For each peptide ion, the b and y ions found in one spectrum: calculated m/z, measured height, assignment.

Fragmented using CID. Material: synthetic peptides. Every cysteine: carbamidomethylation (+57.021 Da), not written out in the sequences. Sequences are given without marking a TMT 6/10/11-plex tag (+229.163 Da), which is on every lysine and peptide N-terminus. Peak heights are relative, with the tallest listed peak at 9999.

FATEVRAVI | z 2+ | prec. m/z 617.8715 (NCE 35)
231.17 = 300 (y2)
343.71 = 100 (y6^2+)
377.24 = 1400 (b1)
429.76 = 200 (y8^2+)
448.28 = 1500 (b2)
458.31 = 900 (y4)
467.27 = 4499 (b6^2+)
502.79 = 1600 (b7^2+)
549.32 = 1200 (b3)
552.32 = 7201 (b8^2+)
557.38 = 9901 (y5)
678.37 = 9999 (b4)
686.42 = 600 (y6)
777.43 = 900 (b5)
787.47 = 1800 (y7)
858.50 = 2199 (y8)
933.54 = 300 (b6)
1004.57 = 200 (b7)
1103.64 = 100 (b8)

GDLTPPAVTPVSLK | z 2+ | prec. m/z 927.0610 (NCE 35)
287.19 = 200 (b1)
376.28 = 800 (y1)
402.22 = 3798 (b2)
489.36 = 400 (y2)
515.30 = 2300 (b3)
570.86 = 200 (y9^2+)
576.39 = 1300 (y3)
616.35 = 6401 (b4)
619.39 = 1400 (y10^2+)
675.46 = 100 (y4)
713.40 = 200 (b5)
772.51 = 3601 (y5)
873.56 = 2099 (y6)
881.49 = 700 (b7)
972.63 = 600 (y7)
980.56 = 1400 (b8)
1043.67 = 500 (y8)
1081.61 = 1100 (b9)
1140.72 = 1200 (y9)
1237.77 = 9999 (y10)
1277.73 = 400 (b11)
1338.82 = 1000 (y11)
1364.76 = 100 (b12)
1451.90 = 800 (y12)
1477.85 = 200 (b13)

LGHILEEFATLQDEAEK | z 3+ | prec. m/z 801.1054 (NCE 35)
343.25 = 1017 (b1)
376.28 = 4575 (y1)
382.26 = 170 (b5^2+)
400.28 = 170 (b2)
446.78 = 847 (b6^2+)
474.75 = 508 (y6^2+)
505.32 = 4067 (y2)
511.30 = 2203 (b7^2+)
531.29 = 339 (y7^2+)
537.33 = 508 (b3)
576.36 = 4238 (y3)
581.81 = 339 (y8^2+)
584.83 = 4575 (b8^2+)
617.33 = 170 (y9^2+)
620.35 = 3728 (b9^2+)
650.42 = 847 (b4)
670.87 = 4406 (b10^2+)
690.86 = 678 (y10^2+)
705.40 = 3559 (y4)
727.42 = 2203 (b11^2+)
755.39 = 847 (y11^2+)
763.50 = 1356 (b5)
791.45 = 2881 (b12^2+)
819.91 = 508 (y12^2+)
820.42 = 5761 (y5)
848.96 = 4914 (b13^2+)
876.45 = 339 (y13^2+)
892.55 = 508 (b6)
913.48 = 7455 (b14^2+)
932.99 = 508 (y14^2+)
948.48 = 9999 (y6)
1001.52 = 339 (y15^2+)
1013.52 = 9491 (b16^2+)
1021.59 = 1186 (b7)
1030.03 = 4238 (y16^2+)
1061.57 = 1864 (y7)
1162.62 = 1526 (y8)
1168.66 = 508 (b8)
1233.65 = 508 (y9)
1239.69 = 1017 (b9)
1340.74 = 508 (b10)
1453.83 = 508 (b11)

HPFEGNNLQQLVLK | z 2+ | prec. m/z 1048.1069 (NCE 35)
367.23 = 4599 (b1)
376.28 = 2800 (y1)
464.28 = 400 (b2)
489.36 = 3300 (y2)
513.25 = 400 (b7^2+)
569.80 = 600 (b8^2+)
588.43 = 2500 (y3)
592.88 = 100 (y8^2+)
611.35 = 900 (b3)
633.83 = 400 (b9^2+)
678.41 = 100 (y10^2+)
697.85 = 900 (b10^2+)
701.51 = 1800 (y4)
740.39 = 2700 (b4)
742.94 = 200 (y11^2+)
754.40 = 1100 (b11^2+)
797.41 = 500 (b5)
803.93 = 300 (b12^2+)
829.57 = 1500 (y5)
860.47 = 200 (b13^2+)
865.00 = 3401 (y13^2+)
911.46 = 900 (b6)
957.63 = 2099 (y6)
1025.50 = 1700 (b7)
1070.71 = 800 (y7)
1138.58 = 1000 (b8)
1184.76 = 800 (y8)
1266.64 = 1200 (b9)
1298.80 = 500 (y9)
1355.82 = 3300 (y10)
1394.70 = 1200 (b10)
1484.86 = 900 (y11)
1507.79 = 1600 (b11)
1606.85 = 1899 (b12)
1631.93 = 500 (y12)
1719.94 = 2199 (b13)
1728.98 = 9999 (y13)

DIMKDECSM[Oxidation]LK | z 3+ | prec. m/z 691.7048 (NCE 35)
345.20 = 1100 (b1)
376.28 = 1100 (y1)
458.28 = 500 (b2)
473.79 = 900 (b4^2+)
489.36 = 700 (y2)
531.31 = 9999 (b5^2+)
589.32 = 300 (b3)
595.83 = 3300 (b6^2+)
636.40 = 300 (y3)
675.84 = 1000 (b7^2+)
719.36 = 800 (b8^2+)
723.43 = 400 (y4)
742.90 = 300 (y8^2+)
792.88 = 700 (b9^2+)
808.42 = 600 (y9^2+)
849.42 = 700 (b10^2+)
864.96 = 1500 (y10^2+)
883.46 = 500 (y5)
1012.50 = 1300 (y6)
1061.61 = 100 (b5)
1127.53 = 200 (y7)

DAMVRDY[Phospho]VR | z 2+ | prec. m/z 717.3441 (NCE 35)
274.19 = 200 (y2)
345.20 = 7001 (b1)
394.68 = 100 (y5^2+)
401.73 = 300 (b5^2+)
416.23 = 1100 (b2)
459.24 = 1200 (b6^2+)
509.73 = 100 (y7^2+)
517.22 = 9999 (y3)
545.25 = 6601 (y8^2+)
547.27 = 1500 (b3)
580.75 = 700 (b7^2+)
630.29 = 1999 (b8^2+)
632.24 = 1999 (y4)
646.34 = 2099 (b4)
788.35 = 800 (y5)
802.44 = 1300 (b5)
887.41 = 1000 (y6)
917.47 = 9901 (b6)
1018.45 = 700 (y7)
1089.49 = 8798 (y8)
1160.50 = 200 (b7)
1259.57 = 1700 (b8)

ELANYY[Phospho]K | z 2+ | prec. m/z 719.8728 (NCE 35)
359.21 = 9999 (b1)
376.28 = 2199 (y1)
448.71 = 200 (y4^2+)
472.30 = 7900 (b2)
540.77 = 300 (y6^2+)
543.33 = 7201 (b3)
619.31 = 3798 (y2)
657.38 = 6298 (b4)
782.37 = 4299 (y3)
820.44 = 1999 (b5)
896.41 = 3701 (y4)
967.45 = 4099 (y5)
1063.47 = 500 (b6)
1080.53 = 2400 (y6)

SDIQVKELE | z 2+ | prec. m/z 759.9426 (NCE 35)
317.20 = 600 (b1)
432.23 = 5297 (b2)
544.33 = 200 (y7^2+)
545.31 = 1100 (b3)
565.35 = 3501 (b6^2+)
629.87 = 8900 (b7^2+)
673.37 = 2300 (b4)
686.42 = 9999 (b8^2+)
747.45 = 1600 (y4)
772.44 = 1000 (b5)
846.51 = 1200 (y5)
974.57 = 1500 (y6)
1087.66 = 4699 (y7)
1129.70 = 100 (b6)
1202.68 = 900 (y8)

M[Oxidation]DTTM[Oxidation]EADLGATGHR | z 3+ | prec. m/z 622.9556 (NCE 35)
299.66 = 384 (y6^2+)
312.18 = 192 (y2)
356.20 = 1153 (y7^2+)
369.20 = 1346 (y3)
413.71 = 577 (y8^2+)
449.23 = 577 (y9^2+)
470.25 = 2500 (y4)
492.23 = 384 (b2)
513.75 = 577 (y10^2+)
541.28 = 2500 (y5)
587.27 = 769 (y11^2+)
593.28 = 1346 (b3)
598.31 = 9999 (y6)
688.32 = 384 (y13^2+)
694.33 = 2500 (b4)
711.39 = 2115 (y7)
826.42 = 3076 (y8)
841.36 = 1922 (b5)
846.87 = 961 (b14^2+)
897.45 = 769 (y9)
970.41 = 769 (b6)
1026.50 = 384 (y10)
1041.44 = 384 (b7)
1156.47 = 1731 (b8)

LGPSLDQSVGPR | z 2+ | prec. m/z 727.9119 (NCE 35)
329.19 = 300 (y3)
343.25 = 2099 (b1)
400.28 = 1500 (b2)
428.26 = 300 (y4)
497.33 = 100 (b3)
515.29 = 400 (y5)
556.79 = 200 (y11^2+)
584.36 = 500 (b4)
643.35 = 9999 (y6)
697.44 = 800 (b5)
758.38 = 600 (y7)
812.47 = 9599 (b6)
871.46 = 300 (y8)
940.53 = 600 (b7)
958.50 = 300 (y9)
1027.56 = 800 (b8)
1055.55 = 2300 (y10)
1112.57 = 5097 (y11)
1126.63 = 1200 (b9)
1183.65 = 700 (b10)
1280.70 = 300 (b11)

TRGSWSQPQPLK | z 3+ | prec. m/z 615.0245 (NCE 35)
293.71 = 500 (y3^2+)
376.28 = 1700 (y1)
406.27 = 700 (y5^2+)
409.23 = 100 (b5^2+)
452.75 = 600 (b6^2+)
487.32 = 200 (b2)
489.36 = 700 (y2)
516.77 = 3401 (b7^2+)
544.34 = 200 (b3)
565.30 = 1500 (b8^2+)
586.41 = 9999 (y3)
606.85 = 100 (y8^2+)
629.33 = 5698 (b9^2+)
631.37 = 100 (b4)
677.86 = 200 (b10^2+)
714.47 = 200 (y4)
734.40 = 400 (b11^2+)
811.52 = 1999 (y5)
817.45 = 200 (b5)
904.48 = 300 (b6)
1032.54 = 2300 (b7)
1257.65 = 300 (b9)

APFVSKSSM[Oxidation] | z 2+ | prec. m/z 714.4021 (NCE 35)
301.21 = 8300 (b1)
340.12 = 100 (y3)
398.26 = 400 (b2)
442.24 = 300 (y6^2+)
515.78 = 400 (y7^2+)
545.33 = 3000 (b3)
564.30 = 5200 (y8^2+)
588.36 = 3401 (b7^2+)
631.88 = 9101 (b8^2+)
644.40 = 2500 (b4)
697.38 = 3100 (y4)
731.43 = 600 (b5)
784.41 = 2099 (y5)
883.48 = 1300 (y6)
1030.54 = 400 (y7)
1127.60 = 9999 (y8)
1262.75 = 200 (b8)